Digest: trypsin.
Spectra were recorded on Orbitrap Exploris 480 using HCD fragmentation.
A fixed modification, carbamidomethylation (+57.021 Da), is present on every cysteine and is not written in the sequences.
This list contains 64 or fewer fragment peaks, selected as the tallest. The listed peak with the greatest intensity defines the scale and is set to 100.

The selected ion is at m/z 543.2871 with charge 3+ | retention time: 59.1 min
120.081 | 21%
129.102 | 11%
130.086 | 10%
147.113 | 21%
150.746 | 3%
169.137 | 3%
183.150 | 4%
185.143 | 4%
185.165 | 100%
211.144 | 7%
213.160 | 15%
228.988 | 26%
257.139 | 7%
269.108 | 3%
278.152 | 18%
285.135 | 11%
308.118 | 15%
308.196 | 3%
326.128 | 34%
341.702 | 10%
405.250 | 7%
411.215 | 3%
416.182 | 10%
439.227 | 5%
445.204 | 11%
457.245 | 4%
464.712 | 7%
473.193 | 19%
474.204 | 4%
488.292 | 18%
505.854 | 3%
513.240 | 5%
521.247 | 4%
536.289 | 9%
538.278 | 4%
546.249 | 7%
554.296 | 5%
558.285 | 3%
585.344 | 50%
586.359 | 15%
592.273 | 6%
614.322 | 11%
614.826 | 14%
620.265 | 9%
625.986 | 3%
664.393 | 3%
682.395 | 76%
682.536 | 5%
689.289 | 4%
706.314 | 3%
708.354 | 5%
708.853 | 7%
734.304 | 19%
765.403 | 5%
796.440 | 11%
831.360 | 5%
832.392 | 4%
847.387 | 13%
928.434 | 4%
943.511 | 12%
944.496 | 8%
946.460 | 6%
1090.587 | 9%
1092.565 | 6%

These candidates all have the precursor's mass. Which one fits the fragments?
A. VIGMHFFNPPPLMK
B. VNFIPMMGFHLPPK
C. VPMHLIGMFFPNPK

A, VIGMHFFNPPPLMK. How many b and y ions does each candidate match? 14 for A, 1 for B and 1 for C.

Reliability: 0.99
What each peak is: 185.165 -> a2, 682.395 -> y6, 585.344 -> y5, 326.128 -> internal-GMH, 120.081 -> imm(F), 147.113 -> y1, 488.292 -> y4, 278.152 -> y2, 213.160 -> b2, 614.826 -> y10(2+) isotope, 943.511 -> y8, 796.440 -> y7, 129.102 -> y1-H2O, 614.322 -> y10(2+), 285.135 -> internal-HF, 130.086 -> y1-NH3, 341.702 -> y6(2+), 536.289 -> internal-PPPLM, 1090.587 -> y9, 211.144 -> internal-PL, 405.250 -> internal-PPPL, 257.139 -> internal-HF-CO, 708.853 -> y12(2+) isotope, 546.249 -> internal-HFFN, 946.460 -> b8, 708.354 -> y12(2+), 183.150 -> internal-PL-CO, 538.278 -> b5, 308.196 -> internal-PPL, 269.108 -> internal-MH